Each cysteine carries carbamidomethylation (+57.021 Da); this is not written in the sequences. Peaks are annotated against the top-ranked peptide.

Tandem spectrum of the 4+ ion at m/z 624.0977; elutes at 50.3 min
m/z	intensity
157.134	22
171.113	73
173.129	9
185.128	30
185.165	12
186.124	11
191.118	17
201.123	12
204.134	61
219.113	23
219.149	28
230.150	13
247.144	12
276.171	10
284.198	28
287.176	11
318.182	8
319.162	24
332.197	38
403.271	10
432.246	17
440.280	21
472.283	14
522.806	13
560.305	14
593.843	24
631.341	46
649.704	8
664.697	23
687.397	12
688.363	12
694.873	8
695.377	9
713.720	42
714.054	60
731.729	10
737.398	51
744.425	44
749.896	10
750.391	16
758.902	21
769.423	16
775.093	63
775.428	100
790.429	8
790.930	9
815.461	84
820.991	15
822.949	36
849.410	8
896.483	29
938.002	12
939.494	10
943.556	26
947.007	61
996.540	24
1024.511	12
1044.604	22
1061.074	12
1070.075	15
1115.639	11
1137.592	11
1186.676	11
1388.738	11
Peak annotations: 204.13 is y2 +GK, 319.16 is y3 +D, 432.25 is y4 +L, 560.31 is y5 +Q, 631.34 is y6 +A, 744.43 is y7 +L, 815.46 is y8 +A, 943.56 is y9 +K, 472.28 is y9 2+, 1044.60 is y10 +T, 522.81 is y10 2+, 1115.64 is y11 +A, 1186.68 is y12 +A, 593.84 is y12 2+, 1388.74 is y14 +SD, 694.87 is y14 2+, 758.90 is y15 2+ +Q, 822.95 is y16 2+ +K, 896.48 is y17 2+ +F, 947.01 is y18 2+ +T, 996.54 is y19 2+ +V, 664.70 is y19 3+, 1070.08 is y20 2+ +F, 713.72 is y20 3+, 737.40 is y21 3+ +A, 775.09 is y22 3+ +L, 171.11 is b2 +AV, 284.20 is b3 +L, 186.12 is y2-H2O, 749.90 is y15-H2O 2+, 750.39 is y15-NH3 2+, 938.00 is y18-H2O 2+, 1061.07 is y20-H2O 2+, 157.13 is int. LA-CO, 173.13 is int. VT-CO, 185.13 is int. LA, 191.12 is int. AF-CO, 201.12 is int. VT, 219.11 is int. AF, 219.15 is int. FV-CO, 230.15 is int. TK, 247.14 is int. FV, 276.17 is int. FK, 318.18 is int. AFV, 332.20 is int. LAF, 695.38 is y14 2+ M+1, 714.05 is y20 3+ M+1, 775.43 is y22 3+ M+1
Putative peptide: AVLAFVTFKQSDAATKALAQLDGK [99%]
PTMs: none; Molecular formula: C113H185N29O34; Calculated mass: 2492.3639 Da; Bonds covered: 20 of 23; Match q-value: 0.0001; Precursor neutral mass: 2492.362 Da

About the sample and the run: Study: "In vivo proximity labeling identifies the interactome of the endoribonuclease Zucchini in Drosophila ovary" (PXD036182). Source organism: Drosophila melanogaster. Recorded for this sample: material: ovary; genotype: transgenic Zucchini-TurboID; treatment: bait: Zucchini-TurboID; extract: streptavidin-enriched biotinylated peptides. Cleavage enzyme: trypsin. Acquired on Orbitrap Eclipse with HCD.